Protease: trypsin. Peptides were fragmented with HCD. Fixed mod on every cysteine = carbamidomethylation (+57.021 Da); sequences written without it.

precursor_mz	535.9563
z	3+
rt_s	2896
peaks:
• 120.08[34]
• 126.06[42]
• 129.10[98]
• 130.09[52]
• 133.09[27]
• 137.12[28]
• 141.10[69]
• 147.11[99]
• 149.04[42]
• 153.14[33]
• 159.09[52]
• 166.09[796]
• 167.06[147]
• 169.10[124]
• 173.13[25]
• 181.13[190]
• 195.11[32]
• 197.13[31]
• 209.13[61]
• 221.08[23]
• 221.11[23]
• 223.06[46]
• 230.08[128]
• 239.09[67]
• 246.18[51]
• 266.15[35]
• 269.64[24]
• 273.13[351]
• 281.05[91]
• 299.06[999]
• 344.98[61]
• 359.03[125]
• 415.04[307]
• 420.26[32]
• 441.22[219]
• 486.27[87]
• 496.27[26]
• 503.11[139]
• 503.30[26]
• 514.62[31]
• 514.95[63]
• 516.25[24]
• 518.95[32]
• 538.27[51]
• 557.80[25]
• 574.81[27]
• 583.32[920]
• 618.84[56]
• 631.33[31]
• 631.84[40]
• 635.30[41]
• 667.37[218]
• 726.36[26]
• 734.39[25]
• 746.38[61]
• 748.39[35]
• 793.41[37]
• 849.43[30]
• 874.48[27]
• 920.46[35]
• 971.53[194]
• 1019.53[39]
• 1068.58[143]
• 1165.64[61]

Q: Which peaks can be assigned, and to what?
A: [(147.11, "y1+"), (246.18, "y2+"), (503.30, "y4+"), (746.38, "y6+"), (874.48, "y7+"), (971.53, "y8+"), (486.27, "y8++"), (1068.58, "y9+"), (1165.64, "y10+"), (583.32, "y10++"), (618.84, "y11++"), (667.37, "y12++"), (273.13, "b2+"), (441.22, "b4+"), (538.27, "b5+"), (129.10, "y1-H2O+"), (130.09, "y1-NH3+"), (574.81, "y10-NH3++"), (266.15, "int(PAP)"), (420.26, "int(PPPK)"), (726.36, "int(PKENAW)"), (159.09, "imm. W")]

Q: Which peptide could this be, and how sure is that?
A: [Acetyl]-VMPAPPPKENAWVK
Confidence: 99%
Other candidates: -

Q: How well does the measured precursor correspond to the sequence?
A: That is an error of +5.3 ppm, since the calculated m/z is 535.9534.